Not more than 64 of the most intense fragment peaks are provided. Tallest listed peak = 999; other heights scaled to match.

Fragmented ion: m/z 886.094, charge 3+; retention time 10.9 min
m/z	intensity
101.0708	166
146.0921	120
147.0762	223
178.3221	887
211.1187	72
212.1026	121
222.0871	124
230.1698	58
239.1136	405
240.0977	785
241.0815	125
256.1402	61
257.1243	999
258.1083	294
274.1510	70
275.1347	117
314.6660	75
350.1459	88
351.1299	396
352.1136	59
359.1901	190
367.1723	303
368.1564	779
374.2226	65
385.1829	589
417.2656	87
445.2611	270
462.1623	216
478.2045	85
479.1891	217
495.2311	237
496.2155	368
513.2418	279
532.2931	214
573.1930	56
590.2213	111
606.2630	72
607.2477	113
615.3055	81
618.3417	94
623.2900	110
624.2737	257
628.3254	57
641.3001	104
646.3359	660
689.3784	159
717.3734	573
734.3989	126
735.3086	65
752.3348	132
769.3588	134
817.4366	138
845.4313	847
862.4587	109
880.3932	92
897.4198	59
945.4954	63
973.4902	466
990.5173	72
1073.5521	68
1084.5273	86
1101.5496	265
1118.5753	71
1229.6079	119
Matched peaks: 147.0762: y1 +Q, 275.1347: y2 +Q, 374.2226: b2 +[TMT6plex]-GS, 445.2611: b3 +A, 532.2931: b4 +S, 646.3359: b5 +N, 717.3734: b6 +A, 845.4313: b7 +Q, 973.4902: b8 +Q, 1101.5496: b9 +Q, 1229.6079: b10 +Q, 257.1243: y2-H2O, 258.1083: y2-NH3, 385.1829: y3-H2O, 513.2418: y4-H2O, 628.3254: b5-H2O, 1084.5273: b9-NH3, 417.2656: a3, 618.3417: a5, 689.3784: a6, 817.4366: a7, 945.4954: a8, 1073.5521: a9, 101.0708: imm Q, 230.1698: intact tag
Ranked matches:
#1 [TMT6plex]-GSASNAQQQQQQQQQQQQQQQ | 99%
PTMs: a TMT 6/10/11-plex tag on the N-terminus | Formula: C101[13C]4H171N38[15N]O42 | Theoretical neutral mass: 2655.2548 Da | Bond coverage: 11 of 20 | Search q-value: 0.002 | From protein: Glucocorticoid receptor (Nr3c1, P06537) | Organism: Mus musculus | Neutral mass: 2655.260 Da | Specificity: one end was not made by the enzyme | Residues the ladder does not order: G1-S2

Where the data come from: The sample under study is from Mus musculus. Experimental condition: strain: C57BL/6J; material: quadriceps muscle; extract: TiO2 phosphopeptide enrichment (acetyl-lysine flow-through); sex: male; mixed groups: young, aged, aged + Corylin, pooled reference. The digest was prepared with trypsin. Mass spectrometer: Orbitrap Fusion Lumos.